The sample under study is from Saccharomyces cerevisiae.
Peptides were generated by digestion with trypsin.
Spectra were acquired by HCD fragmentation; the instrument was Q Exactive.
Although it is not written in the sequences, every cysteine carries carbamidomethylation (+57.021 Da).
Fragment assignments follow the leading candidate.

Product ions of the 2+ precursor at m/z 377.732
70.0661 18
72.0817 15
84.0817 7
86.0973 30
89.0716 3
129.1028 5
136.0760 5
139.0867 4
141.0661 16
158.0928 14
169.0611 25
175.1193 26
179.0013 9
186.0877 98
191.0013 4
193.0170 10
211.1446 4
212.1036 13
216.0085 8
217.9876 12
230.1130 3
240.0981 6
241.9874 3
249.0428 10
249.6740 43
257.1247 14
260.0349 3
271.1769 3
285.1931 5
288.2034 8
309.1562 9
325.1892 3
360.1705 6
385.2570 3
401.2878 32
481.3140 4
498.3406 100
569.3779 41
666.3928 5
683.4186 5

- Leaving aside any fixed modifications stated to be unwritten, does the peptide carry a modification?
  No.

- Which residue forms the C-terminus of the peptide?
  Arginine, R.

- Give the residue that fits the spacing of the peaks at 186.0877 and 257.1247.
  The spacing of 71.0370 matches alanine (A), whose residue mass is 71.0371.

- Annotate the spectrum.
    175.1193 y1+
  288.2034 y2+
  401.2878 y3+
  498.3406 y4+
  249.6740 y4++
  569.3779 y5+
  285.1931 y5++
  683.4186 y6+
  186.0877 b2+
  257.1247 b3+
  271.1769 y2-NH3+
  481.3140 y4-NH3+
  666.3928 y6-NH3+
  169.0611 b2-NH3+
  240.0981 b3-NH3+
  158.0928 a2+
  211.1446 internal-PL
  70.0661 immonium P
  86.0973 immonium L/I

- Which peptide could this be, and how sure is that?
  ANAPLIR
Confidence in the match: secure, 99%

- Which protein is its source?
  Ribosomal RNA-processing protein 12 (RRP12, Q12754), residues 123 to 129.

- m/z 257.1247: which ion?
  Peak at m/z 257.1247, assigned b3+: the first 3 residues (ANA), charge 1+.